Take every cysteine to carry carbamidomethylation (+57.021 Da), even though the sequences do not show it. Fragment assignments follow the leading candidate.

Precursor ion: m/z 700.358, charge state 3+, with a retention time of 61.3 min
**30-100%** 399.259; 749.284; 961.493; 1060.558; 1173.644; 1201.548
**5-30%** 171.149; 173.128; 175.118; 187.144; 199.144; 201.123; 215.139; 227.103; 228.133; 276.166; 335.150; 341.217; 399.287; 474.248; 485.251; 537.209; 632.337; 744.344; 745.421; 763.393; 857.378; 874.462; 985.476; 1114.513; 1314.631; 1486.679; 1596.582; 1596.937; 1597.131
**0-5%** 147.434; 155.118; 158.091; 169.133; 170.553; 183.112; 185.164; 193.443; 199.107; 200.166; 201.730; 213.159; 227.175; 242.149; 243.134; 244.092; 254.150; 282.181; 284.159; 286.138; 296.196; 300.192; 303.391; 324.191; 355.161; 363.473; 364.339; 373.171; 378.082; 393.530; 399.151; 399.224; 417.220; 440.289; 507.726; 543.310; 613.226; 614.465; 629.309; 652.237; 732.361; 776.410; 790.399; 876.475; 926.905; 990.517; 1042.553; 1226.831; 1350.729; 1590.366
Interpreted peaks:
175.12,y1
485.25,y3
857.38,y6
985.48,y7
1114.51,y8
1201.55,y9
1314.63,y10
1486.68,y12
199.14,b2
300.19,b3
158.09,y1-NH3
282.18,b3-H2O
171.15,a2
ID: VVTLSLGDLSEKNEEYFR - 99%
Monoisotopic mass: 2098.0582 Da
Intensity explained: 18%
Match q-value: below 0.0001
Protein match: Small ribosomal subunit protein eS1 (G4M051)
Location: 66-83
Protein's organism: Schistosoma mansoni
Stretches of unproven order: L4-L6, G7-D8, N13-E15, Y16-F17
Another precursor seems to contribute: NLIVSELQLDTR [z=2] - b2 228.13, y2 276.17, b3 341.22, b4 440.29, y5 632.34, y6 745.42, y7 874.46, y8 961.49, y9 1060.56, y10 1173.64

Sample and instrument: The sample analysed here came from Schistosoma mansoni. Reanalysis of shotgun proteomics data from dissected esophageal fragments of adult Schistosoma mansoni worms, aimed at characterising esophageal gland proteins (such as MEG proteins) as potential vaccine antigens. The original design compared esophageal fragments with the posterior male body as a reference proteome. Sample conditions: material: esophageal fragment of adult worm; time: adult, 45 days after mouse infection. Proteolysis: trypsin. Acquisition was done on Q Exactive HF.